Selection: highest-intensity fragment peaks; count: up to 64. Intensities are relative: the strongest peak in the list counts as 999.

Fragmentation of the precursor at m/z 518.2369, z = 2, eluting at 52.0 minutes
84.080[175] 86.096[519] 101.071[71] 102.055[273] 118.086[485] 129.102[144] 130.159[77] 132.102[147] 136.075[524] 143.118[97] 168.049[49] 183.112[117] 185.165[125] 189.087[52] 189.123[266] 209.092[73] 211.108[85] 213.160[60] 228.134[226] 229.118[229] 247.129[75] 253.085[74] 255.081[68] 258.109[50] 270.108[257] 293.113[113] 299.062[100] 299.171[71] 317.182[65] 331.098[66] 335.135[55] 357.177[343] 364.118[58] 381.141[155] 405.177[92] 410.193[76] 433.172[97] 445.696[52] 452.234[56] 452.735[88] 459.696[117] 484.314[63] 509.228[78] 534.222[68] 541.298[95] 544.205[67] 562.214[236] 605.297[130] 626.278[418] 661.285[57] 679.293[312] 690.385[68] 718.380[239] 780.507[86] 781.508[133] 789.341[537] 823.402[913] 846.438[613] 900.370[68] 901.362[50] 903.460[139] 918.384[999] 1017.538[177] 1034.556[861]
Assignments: 118.086 (y(1)), 247.129 (y(2)), 410.193 (y(3)), 679.293 (y(6)), 228.134 (b(2)), 357.177 (b(3)), 626.278 (b(6)), 789.341 (b(7)), 918.384 (b(8)), 229.118 (y(2)-H2O), 661.285 (y(6)-H2O), 211.108 (b(2)-NH3), 900.370 (b(8)-H2O), 901.362 (b(8)-NH3), 509.228 (precursor-H2O(2+)), 270.108 (internal PGD), 433.172 (internal PGDY), 562.214 (internal PGDYE), 101.071 (Q immonium), 102.055 (E immonium), 136.075 (Y immonium)
Top candidate: VQEPGDYEV (prob. 0.99)
Elemental formula: C45H66N10O18
Calculated mass: 1034.4557 Da
Precursor mass error: +3.5 ppm
Intensity explained: 45%
Cleavages seen: 5 of 8
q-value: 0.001
Neutral mass: 1034.459 Da
Residues whose order the peaks leave open: V1-Q2, P4-D6
Probable second peptide in the scan: KISEM[Oxidation]IQGL/2 at m/z 517.78, with 132.102 (y(1)), 189.123 (y(2)), 317.182 (y(3)), 605.297 (b(5)), 718.380 (b(6)), 846.438 (b(7)), 903.460 (b(8))

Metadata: Sample species: Homo sapiens. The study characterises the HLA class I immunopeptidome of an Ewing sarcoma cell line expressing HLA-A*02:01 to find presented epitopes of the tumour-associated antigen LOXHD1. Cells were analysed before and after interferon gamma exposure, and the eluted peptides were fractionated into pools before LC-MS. Experimental condition: run type: fraction series; strain: SK-N-MC expressing HLA-A*02:01; material: cells; health: Ewing sarcoma; treatment: untreated; extract: HLA class I peptides (bb7.2 immunoprecipitation); fraction: 3. The peptides were analyzed without enzymatic digestion. Measurements were performed with Orbitrap Fusion as the instrument.